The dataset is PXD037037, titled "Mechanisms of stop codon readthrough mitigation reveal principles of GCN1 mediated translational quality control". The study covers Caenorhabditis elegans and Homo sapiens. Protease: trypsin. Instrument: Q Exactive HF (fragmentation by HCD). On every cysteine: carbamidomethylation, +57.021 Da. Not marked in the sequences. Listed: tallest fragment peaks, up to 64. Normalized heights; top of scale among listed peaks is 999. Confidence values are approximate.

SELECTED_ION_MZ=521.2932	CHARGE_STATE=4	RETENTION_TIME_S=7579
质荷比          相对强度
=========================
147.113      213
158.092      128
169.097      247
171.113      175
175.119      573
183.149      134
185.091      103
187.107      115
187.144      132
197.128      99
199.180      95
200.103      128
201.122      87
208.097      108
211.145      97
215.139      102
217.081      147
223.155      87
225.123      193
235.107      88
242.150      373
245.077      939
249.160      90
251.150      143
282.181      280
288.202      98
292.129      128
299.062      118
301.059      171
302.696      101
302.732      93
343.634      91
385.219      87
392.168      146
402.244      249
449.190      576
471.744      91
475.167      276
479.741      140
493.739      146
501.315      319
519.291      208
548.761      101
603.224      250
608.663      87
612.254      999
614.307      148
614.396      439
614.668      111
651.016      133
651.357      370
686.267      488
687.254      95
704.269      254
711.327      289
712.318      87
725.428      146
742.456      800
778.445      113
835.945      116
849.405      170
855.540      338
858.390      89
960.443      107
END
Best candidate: IQAVDDRYIH[Oxidation]LQLVNIR
Probability: 0.65
Runners-up: none in contention
Peak assignments: 175.119 [y1+], 288.202 [y2+], 402.244 [y3+], 501.315 [y4+], 614.396 [y5+], 742.456 [y6+], 855.540 [y7+], 778.445 [y12++], 519.291 [y12+++], 835.945 [y13++], 242.150 [b2+], 614.307 [b10++], 158.092 [y1-NH3+], 385.219 [y3-NH3+], 725.428 [y6-NH3+], 225.123 [b2-NH3+]